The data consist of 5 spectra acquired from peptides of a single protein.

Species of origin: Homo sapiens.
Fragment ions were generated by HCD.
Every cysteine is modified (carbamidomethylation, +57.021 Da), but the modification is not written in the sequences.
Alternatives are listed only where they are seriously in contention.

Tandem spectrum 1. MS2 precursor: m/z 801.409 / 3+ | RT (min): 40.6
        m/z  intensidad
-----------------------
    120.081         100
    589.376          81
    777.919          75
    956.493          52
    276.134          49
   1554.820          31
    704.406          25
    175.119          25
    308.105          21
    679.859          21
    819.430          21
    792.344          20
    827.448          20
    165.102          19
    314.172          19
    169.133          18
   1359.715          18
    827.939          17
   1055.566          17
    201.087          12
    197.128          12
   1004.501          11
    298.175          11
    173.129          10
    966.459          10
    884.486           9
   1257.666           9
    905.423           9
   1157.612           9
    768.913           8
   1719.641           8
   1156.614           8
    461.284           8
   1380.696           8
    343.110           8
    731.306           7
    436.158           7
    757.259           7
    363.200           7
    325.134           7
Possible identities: {"CFQAEIVPVTTTVHDDKGTKR": 0.99}
Ions assigned: {"120.081": "imm. F", "589.376": "y5", "777.919": "y14 2+", "956.493": "y8", "276.134": "internal FQ", "1554.820": "y14", "704.406": "y6", "175.119": "y1", "308.105": "b2", "679.859": "y12 2+", "819.430": "y7", "827.448": "y15 2+", "314.172": "internal AEI", "169.133": "internal VP-CO", "1055.566": "y9", "201.087": "internal AE", "197.128": "internal VP", "298.175": "internal PVT", "1257.666": "y11", "1157.612": "y10 iso1", "768.913": "y14-H2O 2+", "1156.614": "y10", "461.284": "y4", "731.306": "b6-H2O", "436.158": "b3"}

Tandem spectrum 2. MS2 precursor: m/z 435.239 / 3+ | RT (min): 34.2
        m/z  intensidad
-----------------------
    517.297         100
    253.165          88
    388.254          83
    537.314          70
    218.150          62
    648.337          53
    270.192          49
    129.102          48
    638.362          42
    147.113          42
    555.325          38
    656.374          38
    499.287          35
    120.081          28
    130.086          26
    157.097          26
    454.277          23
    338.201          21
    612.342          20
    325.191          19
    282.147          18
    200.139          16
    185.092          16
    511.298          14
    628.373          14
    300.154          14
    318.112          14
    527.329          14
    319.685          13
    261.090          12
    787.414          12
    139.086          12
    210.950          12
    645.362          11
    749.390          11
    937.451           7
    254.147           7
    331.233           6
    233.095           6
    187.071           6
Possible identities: {"IRPSTTMEGLAK": 0.99}
Ions assigned: {"517.297": "y5", "253.165": "b2-NH3", "388.254": "y4", "537.314": "b5-H2O", "218.150": "y2", "648.337": "y6", "270.192": "b2", "129.102": "y1-H2O", "638.362": "b6-H2O", "147.113": "y1", "555.325": "b5", "656.374": "b6", "499.287": "y5-H2O", "130.086": "y1-NH3", "157.097": "internal PS-CO", "454.277": "b4", "282.147": "internal EGL-H2O", "200.139": "y2-H2O", "185.092": "internal PS", "628.373": "a6", "300.154": "internal EGL", "318.112": "internal MEG", "527.329": "a5", "319.685": "b6-H2O 2+", "261.090": "internal ME", "787.414": "b7", "749.390": "y7", "331.233": "y3", "233.095": "internal TM", "187.071": "internal EG"}

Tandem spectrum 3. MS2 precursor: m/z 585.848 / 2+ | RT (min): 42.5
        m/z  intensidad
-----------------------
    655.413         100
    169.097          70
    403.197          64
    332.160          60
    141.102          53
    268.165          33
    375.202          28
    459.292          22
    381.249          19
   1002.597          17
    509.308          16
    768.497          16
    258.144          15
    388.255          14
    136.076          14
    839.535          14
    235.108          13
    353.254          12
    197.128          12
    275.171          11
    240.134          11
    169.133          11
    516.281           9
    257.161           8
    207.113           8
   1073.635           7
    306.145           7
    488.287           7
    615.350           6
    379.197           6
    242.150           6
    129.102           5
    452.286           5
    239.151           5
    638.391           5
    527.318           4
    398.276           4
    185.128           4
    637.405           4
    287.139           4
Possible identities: {"PAYAIPVALQK": 0.99}
Ions assigned: {"655.413": "y6", "169.097": "b2", "403.197": "b4", "332.160": "b3", "141.102": "a2", "268.165": "internal PVA", "375.202": "a4", "459.292": "y4", "381.249": "internal AIPV", "1002.597": "y9", "509.308": "internal PVALQ", "768.497": "y7", "258.144": "y2-NH3", "388.255": "y3", "136.076": "imm. Y", "839.535": "y8", "235.108": "internal AY", "197.128": "internal PV", "275.171": "y2", "169.133": "internal PV-CO", "516.281": "b5", "257.161": "y2-H2O", "207.113": "internal AY-CO", "1073.635": "y10", "306.145": "internal AYA", "488.287": "a5", "242.150": "internal LQ", "129.102": "y1-H2O", "638.391": "y6-NH3", "185.128": "internal AI"}

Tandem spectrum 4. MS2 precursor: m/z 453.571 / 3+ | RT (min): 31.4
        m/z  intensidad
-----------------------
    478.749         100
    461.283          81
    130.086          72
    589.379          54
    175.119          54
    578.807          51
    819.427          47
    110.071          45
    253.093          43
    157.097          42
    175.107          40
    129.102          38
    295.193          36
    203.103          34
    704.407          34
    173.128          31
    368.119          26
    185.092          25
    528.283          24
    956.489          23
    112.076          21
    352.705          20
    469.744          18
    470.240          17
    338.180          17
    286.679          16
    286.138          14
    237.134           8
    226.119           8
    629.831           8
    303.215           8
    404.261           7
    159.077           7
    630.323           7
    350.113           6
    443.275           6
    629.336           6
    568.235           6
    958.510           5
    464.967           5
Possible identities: {"TTTVHDDKGTKR": 0.99}
Ions assigned: {"478.749": "y8 2+", "461.283": "y4", "589.379": "y5", "175.119": "y1", "578.807": "y10 2+", "819.427": "y7", "110.071": "imm. H", "253.093": "internal HD", "175.107": "a2", "295.193": "y5 2+", "203.103": "b2", "704.407": "y6", "368.119": "internal HDD", "185.092": "b2-H2O", "528.283": "y9 2+", "956.489": "y8", "352.705": "y6 2+", "469.744": "y8-H2O 2+", "470.240": "y8-NH3 2+", "338.180": "internal TVH", "286.679": "y5-NH3 2+", "286.138": "b3-H2O", "237.134": "internal VH", "303.215": "y2", "404.261": "y3", "159.077": "internal GT", "443.275": "y4-H2O", "629.336": "y11 2+"}

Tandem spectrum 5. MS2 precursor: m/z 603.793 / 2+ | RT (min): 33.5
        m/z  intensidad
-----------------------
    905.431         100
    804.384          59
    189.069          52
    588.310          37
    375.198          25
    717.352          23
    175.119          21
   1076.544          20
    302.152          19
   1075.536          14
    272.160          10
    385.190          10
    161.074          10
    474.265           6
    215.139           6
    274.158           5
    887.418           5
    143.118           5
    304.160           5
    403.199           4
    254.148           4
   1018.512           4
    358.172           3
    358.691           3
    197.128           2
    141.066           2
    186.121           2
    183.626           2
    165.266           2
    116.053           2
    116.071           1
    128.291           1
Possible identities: {"MGITSENVAER": 0.99}
Ions assigned: {"905.431": "y8", "804.384": "y7", "189.069": "b2", "588.310": "y5", "375.198": "y3", "717.352": "y6", "175.119": "y1", "302.152": "b3", "1075.536": "y10", "272.160": "internal GIT", "385.190": "b4-H2O", "161.074": "a2", "474.265": "y4", "215.139": "internal IT", "274.158": "a3", "887.418": "y8-H2O", "304.160": "y2", "403.199": "b4", "254.148": "internal GIT-H2O", "1018.512": "y9", "358.172": "y3-NH3", "197.128": "internal IT-H2O"}

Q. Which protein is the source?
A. 3-ketoacyl-CoA thiolase, peroxisomal (ACAA1, P09110).

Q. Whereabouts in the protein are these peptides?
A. MGITSENVAER (181-191), CFQAEIVPVTTTVHDDKGTKR (218-238), TTTVHDDKGTKR (227-238), IRPSTTMEGLAK (248-259), PAYAIPVALQK (321-331).

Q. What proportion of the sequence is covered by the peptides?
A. Of 424 residues, they cover 55 (13%).